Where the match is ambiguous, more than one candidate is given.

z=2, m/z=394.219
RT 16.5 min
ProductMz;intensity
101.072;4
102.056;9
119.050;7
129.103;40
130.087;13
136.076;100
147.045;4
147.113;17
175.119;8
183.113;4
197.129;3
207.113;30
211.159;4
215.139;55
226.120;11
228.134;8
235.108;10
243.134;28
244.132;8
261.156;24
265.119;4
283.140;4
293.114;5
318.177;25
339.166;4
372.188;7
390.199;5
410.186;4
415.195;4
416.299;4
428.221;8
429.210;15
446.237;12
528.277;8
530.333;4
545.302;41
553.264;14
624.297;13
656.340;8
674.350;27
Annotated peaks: 147.113 (y1 +K), 261.156 (y2 +N), 318.177 (y3 +G), 446.237 (y4 +Q), 545.302 (y5 +V), 674.350 (y6 +E), 243.134 (b2 +LE), 129.103 (y1-18), 130.087 (y1-17), 244.132 (y2-17), 429.210 (y4-17), 528.277 (y5-17), 656.340 (y6-18), 624.297 (b6-17), 215.139 (a2), 228.134 (int VQ), 101.072 (imm. Q), 102.056 (imm. E)
Possible identities:
1. LEVQGNK (prob. 0.99)
Molecular formula: C33H58N10O12
Monoisotopic mass: 786.4236 Da
Backbone bonds with an ion: 6 of 6
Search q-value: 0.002
Source protein: Anaerobic ribonucleoside triphosphate reductase (nrdD, Q18CJ6)
Position in protein: 524-530
Residues whose order the peaks leave open: none

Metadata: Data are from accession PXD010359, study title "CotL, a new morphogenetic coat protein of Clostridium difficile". The sample was prepared from Clostridioides difficile 630. Recorded for this sample: strain: 630; material: spores; extract: total spore proteins, urea 8 M. Enzymatic digestion was performed using trypsin. Mass spectrometer: Q Exactive HF. Fragmentation method: HCD.